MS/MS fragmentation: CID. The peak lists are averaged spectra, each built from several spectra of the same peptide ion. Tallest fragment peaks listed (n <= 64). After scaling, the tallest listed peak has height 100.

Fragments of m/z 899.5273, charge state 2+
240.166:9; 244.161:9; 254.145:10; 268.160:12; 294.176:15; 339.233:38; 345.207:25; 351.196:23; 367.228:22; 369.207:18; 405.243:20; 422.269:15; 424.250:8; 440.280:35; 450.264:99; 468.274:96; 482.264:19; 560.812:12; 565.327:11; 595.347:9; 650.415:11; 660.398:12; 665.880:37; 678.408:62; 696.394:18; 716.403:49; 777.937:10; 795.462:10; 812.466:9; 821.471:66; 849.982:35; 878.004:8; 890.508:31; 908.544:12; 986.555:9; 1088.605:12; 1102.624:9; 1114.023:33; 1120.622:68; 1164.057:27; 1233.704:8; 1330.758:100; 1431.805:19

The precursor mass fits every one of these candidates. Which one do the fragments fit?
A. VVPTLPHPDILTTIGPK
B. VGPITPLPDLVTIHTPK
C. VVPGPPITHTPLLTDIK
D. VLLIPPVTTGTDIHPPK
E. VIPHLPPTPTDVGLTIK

Answer: B (VGPITPLPDLVTIHTPK). The b and y ion matches total 3 for A, 23 for B, 3 for C, 3 for D and 1 for E.

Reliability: 0.99
Peak annotations: {"244.161": "y2", "254.145": "b3", "268.160": "int GPI", "339.233": "a4", "345.207": "y3", "367.228": "b4", "369.207": "int GPIT", "440.280": "a5", "450.264": "b5-H2O", "468.274": "b5", "482.264": "y4", "560.812": "y10++", "565.327": "b6", "595.347": "y5", "650.415": "a7", "660.398": "b7-H2O", "665.880": "y12++", "678.408": "b7", "696.394": "y6", "716.403": "y13++", "777.937": "b15++", "795.462": "y7", "812.466": "y15-H2O++", "821.471": "y15++", "849.982": "y16++", "908.544": "y8", "1102.624": "b11", "1120.622": "y10", "1233.704": "y11", "1330.758": "y12", "1431.805": "y13"}